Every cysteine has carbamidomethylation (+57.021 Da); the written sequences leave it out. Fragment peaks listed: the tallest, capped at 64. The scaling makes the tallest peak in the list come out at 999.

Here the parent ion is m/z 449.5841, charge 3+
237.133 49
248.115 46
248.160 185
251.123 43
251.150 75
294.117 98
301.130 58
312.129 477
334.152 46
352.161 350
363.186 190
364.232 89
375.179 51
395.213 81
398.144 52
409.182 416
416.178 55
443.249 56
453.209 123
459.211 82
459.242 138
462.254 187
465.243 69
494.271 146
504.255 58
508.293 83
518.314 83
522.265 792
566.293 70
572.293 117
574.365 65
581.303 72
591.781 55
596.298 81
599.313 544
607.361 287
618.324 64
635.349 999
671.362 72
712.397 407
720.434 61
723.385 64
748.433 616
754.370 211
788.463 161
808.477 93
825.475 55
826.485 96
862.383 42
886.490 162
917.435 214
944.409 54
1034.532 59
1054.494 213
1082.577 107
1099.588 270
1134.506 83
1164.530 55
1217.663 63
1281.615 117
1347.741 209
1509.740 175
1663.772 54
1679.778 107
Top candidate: QS[Dehydrated]NPLLIHVDTK (very likely, 85%) / another sequence or form (long shot, 15%)
Mods: dehydration on S2
Formula: C60H99N17O18
Calculated mass: 1345.7354 Da
Intensity explained: 63%
Source protein: Prolyl endopeptidase (Prep, Q9QUR6)
Residues: 666-677
Precursor neutral mass: 1345.730 Da
Order taken from the database: Q1-N3, T11-K12
What each peak is:
237.133 49 internal-HV
248.115 46 ?
248.160 185 y2
251.123 43 ?
251.150 75 internal-IH
294.117 98 b3-H2O
301.130 58 ?
312.129 477 b3
334.152 46 ?
352.161 350 internal-HVD
363.186 190 y3
364.232 89 internal-LIH
375.179 51 ?
395.213 81 ?
398.144 52 ?
409.182 416 b4
416.178 55 ?
443.249 56 b8^2
453.209 123 internal-HVDT
459.211 82 ?
459.242 138 ?
462.254 187 y4
465.243 69 internal-IHVD
494.271 146 a5
504.255 58 b5-H2O
508.293 83 ?
518.314 83 y9^2
522.265 792 b5
566.293 70 ?
572.293 117 ?
574.365 65 ?
581.303 72 y5-H2O
591.781 55 ?
596.298 81 ?
599.313 544 y5
607.361 287 ?
618.324 64 b6-NH3
635.349 999 b6
671.362 72 ?
712.397 407 y6
720.434 61 a7
723.385 64 ?
748.433 616 b7
754.370 211 ?
788.463 161 ?
808.477 93 ?
825.475 55 y7
826.485 96 ?
862.383 42 ?
886.490 162 ?
917.435 214 ?
944.409 54 ?
1034.532 59 ?
1054.494 213 ?
1082.577 107 ?
1099.588 270 b10
1134.506 83 ?
1164.530 55 ?
1217.663 63 ?
1281.615 117 ?
1347.741 209 ?
1509.740 175 ?
1663.772 54 ?
1679.778 107 ?

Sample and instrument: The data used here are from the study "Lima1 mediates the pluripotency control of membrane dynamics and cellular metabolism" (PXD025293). The sample originates from Mus musculus. Experimental condition: treatment: proximity-dependent biotinylation of Lima1 interactors; extract: anti-biotin antibody enrichment of biotinylated peptides. The digest was prepared with trypsin. MS/MS acquired on timsTOF Pro. Peaks come from MaxQuant's processed lists, in which most multiply charged fragments are given as 1+.